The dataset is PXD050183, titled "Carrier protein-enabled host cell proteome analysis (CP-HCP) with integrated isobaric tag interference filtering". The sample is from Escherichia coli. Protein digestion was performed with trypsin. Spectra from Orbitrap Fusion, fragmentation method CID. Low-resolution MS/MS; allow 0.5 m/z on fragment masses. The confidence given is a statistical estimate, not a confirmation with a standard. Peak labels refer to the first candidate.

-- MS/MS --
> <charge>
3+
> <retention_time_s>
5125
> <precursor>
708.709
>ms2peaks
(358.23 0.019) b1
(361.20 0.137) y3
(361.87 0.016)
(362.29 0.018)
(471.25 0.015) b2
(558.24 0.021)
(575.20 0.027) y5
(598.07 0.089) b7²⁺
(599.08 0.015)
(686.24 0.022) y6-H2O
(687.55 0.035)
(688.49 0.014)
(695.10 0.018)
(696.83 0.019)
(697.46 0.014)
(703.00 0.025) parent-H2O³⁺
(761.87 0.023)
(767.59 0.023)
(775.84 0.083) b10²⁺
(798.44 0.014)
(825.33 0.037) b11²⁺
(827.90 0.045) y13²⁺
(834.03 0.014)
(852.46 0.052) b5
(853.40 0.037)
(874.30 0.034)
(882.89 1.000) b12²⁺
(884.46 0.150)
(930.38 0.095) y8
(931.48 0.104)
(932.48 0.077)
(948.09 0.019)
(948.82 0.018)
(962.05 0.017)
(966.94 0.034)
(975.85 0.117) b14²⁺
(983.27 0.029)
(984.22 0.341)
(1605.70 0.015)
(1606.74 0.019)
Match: (tmt)-QLSFFWRPEEVDVSR
Estimated confidence: firm
Next best: none
Modified residues: a TMT 6/10/11-plex tag on the N-terminus; Monoisotopic mass: 2123.1003 Da; Backbone bonds with an ion: 8 of 14; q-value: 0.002; Organism: Escherichia coli; Order not shown by the fragments: S3-F5, W6-R7, P8-E10, V13-S14